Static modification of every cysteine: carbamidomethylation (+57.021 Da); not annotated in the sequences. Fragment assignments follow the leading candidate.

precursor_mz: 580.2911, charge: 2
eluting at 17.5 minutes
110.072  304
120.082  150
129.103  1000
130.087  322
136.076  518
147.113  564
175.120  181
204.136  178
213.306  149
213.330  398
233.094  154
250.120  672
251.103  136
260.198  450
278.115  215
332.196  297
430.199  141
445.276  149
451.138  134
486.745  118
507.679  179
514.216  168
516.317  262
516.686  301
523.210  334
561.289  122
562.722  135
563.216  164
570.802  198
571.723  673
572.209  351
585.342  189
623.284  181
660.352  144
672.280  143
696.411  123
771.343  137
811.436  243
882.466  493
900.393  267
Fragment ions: [(110.072, "immonium H"), (129.103, "y1-H2O"), (130.087, "y1-NH3"), (136.076, "immonium Y"), (147.113, "y1"), (250.120, "a2"), (260.198, "y2"), (278.115, "b2"), (672.280, "b6"), (696.411, "y6"), (771.343, "b7"), (811.436, "y7"), (882.466, "y8"), (900.393, "b8")]
Peptide: NYADHAVELK
Confidence: very high
Molecular formula: C51H78N14O17
Monoisotopic mass: 1158.5669 Da
Error: +0.6 ppm
Bond coverage: 7 of 9
Protein: Oxaloacetate tautomerase FAHD1, mitochondrial (fahd1, Q504E5)
Protein positions: 22-31
Neutral mass: 1158.568 Da
Residues whose order the peaks leave open: N1-Y2, H5-A6

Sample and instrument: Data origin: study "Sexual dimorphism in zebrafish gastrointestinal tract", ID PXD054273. Sample from Danio rerio. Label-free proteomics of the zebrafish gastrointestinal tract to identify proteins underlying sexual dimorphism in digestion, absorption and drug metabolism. Sample details: material: gastrointestinal tract. Peptides were produced with trypsin as the protease. MS2 spectra: HCD, acquired on Q Exactive HF.